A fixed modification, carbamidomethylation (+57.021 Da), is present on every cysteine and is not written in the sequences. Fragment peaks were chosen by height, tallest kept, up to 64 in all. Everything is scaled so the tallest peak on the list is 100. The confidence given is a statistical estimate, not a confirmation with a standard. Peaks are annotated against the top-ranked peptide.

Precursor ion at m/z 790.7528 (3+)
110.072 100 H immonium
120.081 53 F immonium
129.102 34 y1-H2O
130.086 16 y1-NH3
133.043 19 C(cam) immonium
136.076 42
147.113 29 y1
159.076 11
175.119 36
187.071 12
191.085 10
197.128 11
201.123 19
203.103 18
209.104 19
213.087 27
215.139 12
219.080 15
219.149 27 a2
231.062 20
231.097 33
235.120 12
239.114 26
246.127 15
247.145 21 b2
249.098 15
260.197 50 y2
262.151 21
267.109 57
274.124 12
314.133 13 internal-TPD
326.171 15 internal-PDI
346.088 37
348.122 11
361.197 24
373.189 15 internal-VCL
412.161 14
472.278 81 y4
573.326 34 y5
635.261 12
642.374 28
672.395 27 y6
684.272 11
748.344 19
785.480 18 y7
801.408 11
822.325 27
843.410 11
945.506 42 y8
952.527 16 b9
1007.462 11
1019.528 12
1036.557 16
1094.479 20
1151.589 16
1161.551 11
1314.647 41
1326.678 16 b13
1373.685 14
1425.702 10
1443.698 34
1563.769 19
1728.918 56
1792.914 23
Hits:
1. FVLPHSTVASTGEVCLVTPDIK, 0.90
Mods: only the fixed ones; Molecular formula: C106H172N26O33S; Monoisotopic mass: 2369.2301 Da; Explained intensity: 40%; Cleavages seen: 10 of 21; Order not fixed by the main ion series: F1-V2, L3-A9, S10-E13, P19-D20

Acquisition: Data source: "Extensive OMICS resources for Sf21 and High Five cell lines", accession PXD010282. The study covers Spodoptera frugiperda and Trichoplusia ni. Sample conditions: strain: Sf21; material: cells; extract: tryptic peptides, high pH reversed-phase prefractionated; method: MaxQuant Andromeda peak list, HCD FTMS. The protease used was trypsin. The peak lists were processed by MaxQuant, which moves fragments of known charge to their 1+ m/z.